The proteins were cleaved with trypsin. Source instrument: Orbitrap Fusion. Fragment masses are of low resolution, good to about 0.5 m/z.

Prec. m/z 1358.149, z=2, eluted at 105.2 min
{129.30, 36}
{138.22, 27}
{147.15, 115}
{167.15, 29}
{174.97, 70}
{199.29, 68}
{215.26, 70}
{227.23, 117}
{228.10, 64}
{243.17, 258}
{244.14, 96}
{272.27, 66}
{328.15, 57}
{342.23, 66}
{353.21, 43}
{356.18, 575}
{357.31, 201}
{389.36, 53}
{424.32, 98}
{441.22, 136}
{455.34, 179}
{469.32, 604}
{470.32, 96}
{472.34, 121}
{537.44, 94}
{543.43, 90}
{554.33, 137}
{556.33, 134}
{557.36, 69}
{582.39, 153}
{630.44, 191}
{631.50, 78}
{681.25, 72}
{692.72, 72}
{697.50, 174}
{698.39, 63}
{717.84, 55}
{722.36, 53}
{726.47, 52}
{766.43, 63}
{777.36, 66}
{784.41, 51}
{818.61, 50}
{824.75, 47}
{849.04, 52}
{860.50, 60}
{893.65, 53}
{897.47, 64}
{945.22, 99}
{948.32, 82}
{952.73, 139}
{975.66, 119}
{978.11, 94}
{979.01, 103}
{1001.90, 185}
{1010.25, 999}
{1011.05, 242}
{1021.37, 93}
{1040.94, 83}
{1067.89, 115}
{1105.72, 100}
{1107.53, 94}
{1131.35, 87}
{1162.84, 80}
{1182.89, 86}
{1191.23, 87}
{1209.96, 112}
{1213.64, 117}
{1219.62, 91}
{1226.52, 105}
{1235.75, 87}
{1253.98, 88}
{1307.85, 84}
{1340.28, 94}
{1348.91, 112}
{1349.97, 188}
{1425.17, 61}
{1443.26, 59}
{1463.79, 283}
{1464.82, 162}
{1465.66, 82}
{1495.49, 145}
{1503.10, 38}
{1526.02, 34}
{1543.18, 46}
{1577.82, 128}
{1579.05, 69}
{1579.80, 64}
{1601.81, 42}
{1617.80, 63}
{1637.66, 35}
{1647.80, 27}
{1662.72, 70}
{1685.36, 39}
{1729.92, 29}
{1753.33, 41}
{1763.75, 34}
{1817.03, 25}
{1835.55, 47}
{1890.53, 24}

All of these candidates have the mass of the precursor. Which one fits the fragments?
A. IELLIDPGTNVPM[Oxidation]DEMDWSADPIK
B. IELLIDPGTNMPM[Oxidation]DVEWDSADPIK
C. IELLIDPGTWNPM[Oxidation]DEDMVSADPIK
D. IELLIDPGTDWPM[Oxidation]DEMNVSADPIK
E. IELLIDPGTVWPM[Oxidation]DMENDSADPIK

IELLIDPGTWNPM[Oxidation]DEDMVSADPIK, labeled C.

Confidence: confident
Assigned peaks: y1-H2O (129.30), y1 (147.15), a2 (215.26), b2 (243.17), a3 (328.15), b3 (356.18), y4-NH3 (455.34), b4 (469.32), b4 isotope (470.32), y4 (472.34), y5 (543.43), a5 (554.33), b5 (582.39), y6 (630.44), y6 isotope (631.50), b6 (697.50), b6 isotope (698.39), a7 (766.43), y8 (860.50), b9 (952.73), y9 (975.66), y18++ (1010.25), y19++ (1067.89), y11 (1219.62), b11-NH3 (1235.75), y13 (1463.79), y13 isotope (1464.82), y14 (1577.82), y15 (1763.75)